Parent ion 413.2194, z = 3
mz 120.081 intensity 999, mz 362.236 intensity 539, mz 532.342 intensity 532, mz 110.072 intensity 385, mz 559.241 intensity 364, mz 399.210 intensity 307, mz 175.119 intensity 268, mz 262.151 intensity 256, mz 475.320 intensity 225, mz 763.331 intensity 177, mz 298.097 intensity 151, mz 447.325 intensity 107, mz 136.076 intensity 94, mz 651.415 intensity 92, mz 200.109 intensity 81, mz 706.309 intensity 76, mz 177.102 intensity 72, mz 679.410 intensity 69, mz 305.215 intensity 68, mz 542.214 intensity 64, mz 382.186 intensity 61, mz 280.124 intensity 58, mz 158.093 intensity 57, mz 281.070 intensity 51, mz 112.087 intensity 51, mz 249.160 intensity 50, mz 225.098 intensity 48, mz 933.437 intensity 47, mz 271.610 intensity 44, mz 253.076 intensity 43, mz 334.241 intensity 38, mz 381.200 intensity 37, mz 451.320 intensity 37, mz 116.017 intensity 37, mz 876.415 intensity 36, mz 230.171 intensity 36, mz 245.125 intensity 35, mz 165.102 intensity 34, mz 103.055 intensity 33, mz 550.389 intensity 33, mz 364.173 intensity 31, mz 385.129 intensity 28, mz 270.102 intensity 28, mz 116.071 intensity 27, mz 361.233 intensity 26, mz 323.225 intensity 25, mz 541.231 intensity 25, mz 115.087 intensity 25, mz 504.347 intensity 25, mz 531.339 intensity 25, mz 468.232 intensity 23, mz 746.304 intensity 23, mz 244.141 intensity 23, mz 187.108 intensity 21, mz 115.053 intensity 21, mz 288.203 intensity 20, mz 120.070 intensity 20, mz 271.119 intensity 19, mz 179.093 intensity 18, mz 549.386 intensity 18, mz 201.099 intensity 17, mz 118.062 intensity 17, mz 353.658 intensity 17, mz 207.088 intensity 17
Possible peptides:
  [TMTpro]-GLGFC[Carbamidomethyl]HSR (prob. 0.99)
Formula: C47[13C]7H85N15[15N]2O14S
Intensity explained: 86%
Cleavages seen: 7 of 7
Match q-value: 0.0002
From protein: Cyclin-dependent kinase 5 (CDK5, Q00535)
Measured neutral mass: 1236.636 Da
Ions assigned:
immonium F: 120.08
b(1): 362.24
b(3): 532.34
immonium H: 110.07
y(4): 559.24
y(3): 399.21
y(1): 175.12
y(2): 262.15
b(2): 475.32
y(6): 763.33
int(C[Carbamidomethyl]H): 298.10
a(2): 447.33
a(4): 651.42
y(3)++: 200.11
y(5): 706.31
b(4): 679.41
intact tag: 305.22
y(4)-NH3: 542.21
y(3)-NH3: 382.19
y(4)++: 280.12
y(1)-NH3: 158.09
immonium R-NH3: 112.09
int(HS): 225.10
y(4)-NH3++: 271.61
a(1): 334.24
y(3)-H2O: 381.20
y(7): 876.42
y(2)-NH3: 245.13
int(C[Carbamidomethyl]HS): 385.13
int(C[Carbamidomethyl]H-CO): 270.10
y(4)-H2O: 541.23
a(3): 504.35
y(6)-NH3: 746.30
y(2)-H2O: 244.14
y(4)-H2O++: 271.12
y(5)++: 353.66
int(HS-H2O): 207.09

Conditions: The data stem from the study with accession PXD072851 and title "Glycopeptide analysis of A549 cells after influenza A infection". Recorded for this sample: organism: Homo sapiens; influenza A virus; strain: A549; material: cells; fraction: F14. The peptides come from proteins digested with trypsin. MS/MS fragmentation: HCD.